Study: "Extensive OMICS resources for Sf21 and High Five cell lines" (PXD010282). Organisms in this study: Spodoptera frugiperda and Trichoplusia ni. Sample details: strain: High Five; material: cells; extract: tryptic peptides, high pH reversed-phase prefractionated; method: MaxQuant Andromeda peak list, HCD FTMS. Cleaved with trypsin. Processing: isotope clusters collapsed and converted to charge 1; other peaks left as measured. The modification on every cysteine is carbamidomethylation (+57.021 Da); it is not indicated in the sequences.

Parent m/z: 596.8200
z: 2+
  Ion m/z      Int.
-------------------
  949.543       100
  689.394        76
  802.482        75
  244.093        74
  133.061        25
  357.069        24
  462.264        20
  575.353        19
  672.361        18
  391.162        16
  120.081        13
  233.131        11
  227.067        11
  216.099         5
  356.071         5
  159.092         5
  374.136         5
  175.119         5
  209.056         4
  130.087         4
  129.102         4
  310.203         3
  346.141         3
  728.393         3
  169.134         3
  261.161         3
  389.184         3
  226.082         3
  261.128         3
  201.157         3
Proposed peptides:
#1 DQFLNLTVSR 99%
Modified residues: none
Formula: C52H85N15O17
Mass error: +0.6 ppm
Backbone bonds with an ion: 6 of 9
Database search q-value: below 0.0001
Neutral mass: 1191.625 Da
Order not shown by the fragments: D1-Q2, T7-S9
Labelled peaks:
y1: 175.119
y4: 462.264
y5: 575.353
y6: 689.394
y7: 802.482
y8: 949.543
b2: 244.093
b3: 391.162
y6-NH3: 672.361
b2-H2O: 226.082
b2-NH3: 227.067
b3-NH3: 374.136
a2: 216.099
int. FL: 261.161
F immonium: 120.081